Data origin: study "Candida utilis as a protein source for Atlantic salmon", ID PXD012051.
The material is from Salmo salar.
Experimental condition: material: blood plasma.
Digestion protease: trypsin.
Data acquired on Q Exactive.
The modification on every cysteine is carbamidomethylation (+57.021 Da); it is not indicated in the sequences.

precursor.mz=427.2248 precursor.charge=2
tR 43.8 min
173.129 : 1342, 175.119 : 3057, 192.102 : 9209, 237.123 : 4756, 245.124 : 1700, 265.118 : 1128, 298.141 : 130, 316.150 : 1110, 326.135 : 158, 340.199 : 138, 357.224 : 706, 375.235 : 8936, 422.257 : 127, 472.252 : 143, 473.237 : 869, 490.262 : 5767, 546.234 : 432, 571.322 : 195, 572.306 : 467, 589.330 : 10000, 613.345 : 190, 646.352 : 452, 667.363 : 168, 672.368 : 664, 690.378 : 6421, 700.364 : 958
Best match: YTVDLSR
Confidence: 99%
Runners-up: -
Chemical formula: C37H60N10O13; Monoisotopic mass: 852.4341 Da; Share of listed intensity explained: 78%; Bonds covered: 5 of 6; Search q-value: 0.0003; From protein: Complement C4 (LOC106573398, A0ABM3EVL7); Stretches of unproven order: L5-S6
Fragment ions:
- 175.12: y1
- 237.12: a2
- 245.12: y2-NH3
- 265.12: b2
- 298.14: internal-TVD-H2O
- 316.15: internal-TVD
- 357.22: y3-H2O
- 375.24: y3
- 472.25: y4-H2O
- 473.24: y4-NH3
- 490.26: y4
- 571.32: y5-H2O
- 572.31: y5-NH3
- 589.33: y5
- 672.37: y6-H2O
- 690.38: y6